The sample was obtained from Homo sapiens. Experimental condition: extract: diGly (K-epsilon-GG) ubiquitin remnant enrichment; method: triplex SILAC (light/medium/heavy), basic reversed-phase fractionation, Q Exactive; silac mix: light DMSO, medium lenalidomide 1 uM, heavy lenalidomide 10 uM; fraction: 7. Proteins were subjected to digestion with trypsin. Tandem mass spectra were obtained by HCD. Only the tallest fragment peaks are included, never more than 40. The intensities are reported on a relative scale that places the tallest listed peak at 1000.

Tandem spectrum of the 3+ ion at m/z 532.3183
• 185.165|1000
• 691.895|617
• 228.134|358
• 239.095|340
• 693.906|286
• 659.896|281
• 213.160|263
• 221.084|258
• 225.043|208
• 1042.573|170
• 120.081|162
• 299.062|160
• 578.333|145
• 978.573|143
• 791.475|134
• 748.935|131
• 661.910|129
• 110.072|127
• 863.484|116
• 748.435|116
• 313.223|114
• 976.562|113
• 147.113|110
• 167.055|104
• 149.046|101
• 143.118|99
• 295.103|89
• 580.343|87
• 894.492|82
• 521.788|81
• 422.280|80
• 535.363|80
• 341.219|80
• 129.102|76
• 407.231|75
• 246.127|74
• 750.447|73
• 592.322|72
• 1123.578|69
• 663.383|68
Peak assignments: 147.113 is y1, 407.231 is y3, 791.475 is y7, 1042.573 is y10, 521.788 is y10^2, 578.333 is y11^2, 663.383 is y13^2, 691.895 is y14^2, 748.435 is y15^2, 213.160 is b2, 129.102 is y1-H2O, 978.573 is y10-CH4SO, 659.896 is y14-CH4SO^2, 422.280 is b5-H2O, 535.363 is b6-H2O, 185.165 is a2, 228.134 is internal-LGG, 341.219 is internal-LGGL, 110.072 is Imm-H, 748.935 is y15^2 iso1
Candidates, best first: {"VLGGLLGGHSLAIM(ox)LK": "99%"}
Error: +3.4 ppm
Share of listed intensity explained: 60%
Backbone bonds with an ion: 8 of 15
Protein match: ER degradation-enhancing alpha-mannosidase-like protein 3 (EDEM3, Q9BZQ6)
Position in protein: 151-166
Neutral mass: 1593.933 Da
Stretches of unproven order: G4-L5, G7-H9, S10-I13, M14-L15